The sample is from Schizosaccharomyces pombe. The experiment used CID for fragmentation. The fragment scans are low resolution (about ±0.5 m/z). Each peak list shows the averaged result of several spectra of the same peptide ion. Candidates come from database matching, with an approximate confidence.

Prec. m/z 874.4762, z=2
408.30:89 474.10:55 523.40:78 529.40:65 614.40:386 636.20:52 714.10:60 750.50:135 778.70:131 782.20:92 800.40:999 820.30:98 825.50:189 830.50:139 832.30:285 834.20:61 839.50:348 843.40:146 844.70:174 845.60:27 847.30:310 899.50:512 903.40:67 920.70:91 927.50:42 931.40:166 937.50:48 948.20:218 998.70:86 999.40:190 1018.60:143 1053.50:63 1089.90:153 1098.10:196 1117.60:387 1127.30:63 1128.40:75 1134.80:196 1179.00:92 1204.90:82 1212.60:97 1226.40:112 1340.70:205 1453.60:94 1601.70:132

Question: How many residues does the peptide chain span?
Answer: 15 residues.

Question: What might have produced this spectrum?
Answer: M[+15.9949]FIDLNVVWPTLGVK (99%)

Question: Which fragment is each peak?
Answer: y6 (614.40), y7 (800.40), y8 (899.50), y9 (998.70), y12 (1340.70), y13 (1453.60), b3 (408.30), b4 (523.40), b5 (636.20), b6 (750.50), b8 (948.20), b14 (1601.70), b7-NH3 (832.30), b8-NH3 (931.40), b9-NH3 (1117.60)

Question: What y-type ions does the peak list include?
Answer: y6, y7, y8, y9, y12 and y13.

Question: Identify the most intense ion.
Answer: m/z 800.40, ion y7, the last 7 residues (WPTLGVK), charge 1+.

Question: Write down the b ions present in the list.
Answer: b3, b4, b5, b6, b8 and b14.